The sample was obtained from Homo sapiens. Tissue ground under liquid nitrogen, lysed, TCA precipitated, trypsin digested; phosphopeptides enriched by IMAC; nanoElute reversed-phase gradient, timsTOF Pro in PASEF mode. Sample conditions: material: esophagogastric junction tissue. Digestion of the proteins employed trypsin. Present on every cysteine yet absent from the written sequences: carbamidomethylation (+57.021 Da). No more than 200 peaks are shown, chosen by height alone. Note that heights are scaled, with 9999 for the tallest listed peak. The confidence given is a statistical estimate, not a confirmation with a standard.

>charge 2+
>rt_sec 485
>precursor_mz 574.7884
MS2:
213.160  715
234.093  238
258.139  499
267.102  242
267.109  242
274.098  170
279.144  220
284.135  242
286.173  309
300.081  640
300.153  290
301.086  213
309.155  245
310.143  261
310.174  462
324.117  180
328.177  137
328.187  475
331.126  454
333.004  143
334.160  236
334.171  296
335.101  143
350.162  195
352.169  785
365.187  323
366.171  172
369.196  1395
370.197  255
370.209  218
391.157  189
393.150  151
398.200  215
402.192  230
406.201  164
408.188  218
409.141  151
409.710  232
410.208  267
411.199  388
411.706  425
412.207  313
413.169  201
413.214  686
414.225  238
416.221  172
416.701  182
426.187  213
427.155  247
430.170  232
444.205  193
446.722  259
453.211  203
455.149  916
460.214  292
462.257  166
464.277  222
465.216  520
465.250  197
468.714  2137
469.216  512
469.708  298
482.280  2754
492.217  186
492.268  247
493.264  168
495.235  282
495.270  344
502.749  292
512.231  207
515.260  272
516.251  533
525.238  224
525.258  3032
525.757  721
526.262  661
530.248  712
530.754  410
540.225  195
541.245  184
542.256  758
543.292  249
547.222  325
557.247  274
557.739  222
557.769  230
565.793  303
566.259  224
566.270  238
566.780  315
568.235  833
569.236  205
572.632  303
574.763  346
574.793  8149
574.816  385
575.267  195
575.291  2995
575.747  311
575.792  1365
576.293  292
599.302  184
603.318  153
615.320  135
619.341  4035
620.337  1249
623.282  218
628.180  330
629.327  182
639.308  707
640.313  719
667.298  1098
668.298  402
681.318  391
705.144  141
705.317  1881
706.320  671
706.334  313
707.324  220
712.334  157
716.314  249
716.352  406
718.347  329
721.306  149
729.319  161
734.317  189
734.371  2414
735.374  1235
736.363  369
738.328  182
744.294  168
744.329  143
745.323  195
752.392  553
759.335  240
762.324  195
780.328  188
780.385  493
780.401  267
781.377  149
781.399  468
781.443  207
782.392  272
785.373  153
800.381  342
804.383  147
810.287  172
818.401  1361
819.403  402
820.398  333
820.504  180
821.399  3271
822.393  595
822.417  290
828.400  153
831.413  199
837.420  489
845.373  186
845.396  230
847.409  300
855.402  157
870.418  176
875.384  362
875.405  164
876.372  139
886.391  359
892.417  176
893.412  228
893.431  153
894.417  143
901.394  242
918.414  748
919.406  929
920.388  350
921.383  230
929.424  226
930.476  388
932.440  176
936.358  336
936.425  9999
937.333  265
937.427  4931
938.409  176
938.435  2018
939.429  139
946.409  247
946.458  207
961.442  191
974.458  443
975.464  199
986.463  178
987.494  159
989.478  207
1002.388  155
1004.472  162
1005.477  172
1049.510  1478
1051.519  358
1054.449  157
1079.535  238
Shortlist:
1) VIDSDHLGHR: 99%
Mass error: -9.7 ppm | Share of listed intensity explained: 61% | Bond coverage: 9 of 9 | Protein's organism: Homo sapiens | Specificity: one end was not made by the enzyme
Fragment annotation: [(213.160, "b2"), (310.174, "y5²⁺"), (328.187, "b3"), (334.160, "b6²⁺"), (352.169, "y3-NH3"), (369.196, "y3"), (370.197, "y3 isotope"), (402.192, "y7-H2O²⁺"), (410.208, "b8-H2O²⁺"), (411.199, "y7²⁺"), (453.211, "internal SDHL"), (455.149, "internal DSDH"), (465.250, "y4-NH3"), (468.714, "y8²⁺"), (469.216, "y8²⁺ isotope"), (482.280, "y4"), (512.231, "b5-H2O"), (516.251, "y9-H2O²⁺"), (525.258, "y9²⁺"), (525.757, "y9²⁺ isotope"), (526.262, "y9²⁺ 2nd isotope"), (530.248, "b5"), (565.793, "p-H2O²⁺"), (566.270, "p-NH3²⁺"), (574.793, "p²⁺"), (575.291, "p²⁺ isotope"), (575.792, "p²⁺ 2nd isotope"), (576.293, "p²⁺ 3rd isotope"), (619.341, "y5"), (639.308, "a6"), (667.298, "b6"), (668.298, "b6 isotope"), (716.352, "y6-H2O"), (734.371, "y6"), (735.374, "y6 isotope"), (752.392, "a7"), (780.385, "b7"), (804.383, "y7-NH3"), (821.399, "y7"), (837.420, "b8"), (918.414, "y8-H2O"), (919.406, "y8-NH3"), (936.425, "y8"), (937.427, "y8 isotope"), (938.435, "y8 2nd isotope"), (974.458, "b9"), (975.464, "b9 isotope"), (1049.510, "y9")]